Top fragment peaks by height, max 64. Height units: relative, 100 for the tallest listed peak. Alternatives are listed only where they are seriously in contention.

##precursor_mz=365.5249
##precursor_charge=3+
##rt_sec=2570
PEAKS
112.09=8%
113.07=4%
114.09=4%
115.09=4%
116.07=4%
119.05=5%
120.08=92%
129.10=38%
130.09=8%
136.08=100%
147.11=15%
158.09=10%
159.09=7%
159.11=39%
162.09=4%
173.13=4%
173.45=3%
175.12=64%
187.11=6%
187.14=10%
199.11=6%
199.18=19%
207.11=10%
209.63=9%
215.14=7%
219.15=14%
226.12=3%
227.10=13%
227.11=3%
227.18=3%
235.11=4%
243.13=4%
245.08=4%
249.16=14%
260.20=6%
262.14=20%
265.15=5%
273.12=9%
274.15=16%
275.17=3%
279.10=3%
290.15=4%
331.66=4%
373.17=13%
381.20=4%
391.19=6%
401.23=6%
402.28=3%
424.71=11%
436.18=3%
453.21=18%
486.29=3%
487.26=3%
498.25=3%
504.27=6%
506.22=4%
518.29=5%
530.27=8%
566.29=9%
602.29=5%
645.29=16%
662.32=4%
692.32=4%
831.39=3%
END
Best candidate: VFSVDESRR (confidence 99%)
Modified residues: none; Bonds covered: 7 of 8; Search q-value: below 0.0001; Protein match: Imidazolonepropionase (hutI, Q8RFG1); Species: Fusobacterium nucleatum; Residues the ladder does not order: S7-R8
Explained peaks: 112.09 -> R-NH3 immonium; 120.08 -> F immonium; 158.09 -> y1-NH3; 175.12 -> y1; 209.63 -> y3++; 219.15 -> a2; 265.15 -> y4-H2O++; 274.15 -> y4++; 331.66 -> y5++; 381.20 -> y6++; 401.23 -> y3-NH3; 424.71 -> y7++; 498.25 -> y8++; 645.29 -> y5-NH3; 662.32 -> y5; 831.39 -> y7-NH3

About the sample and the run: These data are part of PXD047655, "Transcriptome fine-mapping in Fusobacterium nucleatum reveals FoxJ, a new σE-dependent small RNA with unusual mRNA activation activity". Sample source (organism): Fusobacterium nucleatum subsp. nucleatum ATCC 23726. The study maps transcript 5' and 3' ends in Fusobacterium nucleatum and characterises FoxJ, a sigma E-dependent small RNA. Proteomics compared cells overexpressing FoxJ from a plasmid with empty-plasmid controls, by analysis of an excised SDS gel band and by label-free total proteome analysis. Conditions of this sample: strain: ATCC 23726; material: cells; genome: NZ_CP028109.1. Digestion of the proteins employed trypsin. Spectra from Orbitrap Fusion, fragmentation method HCD.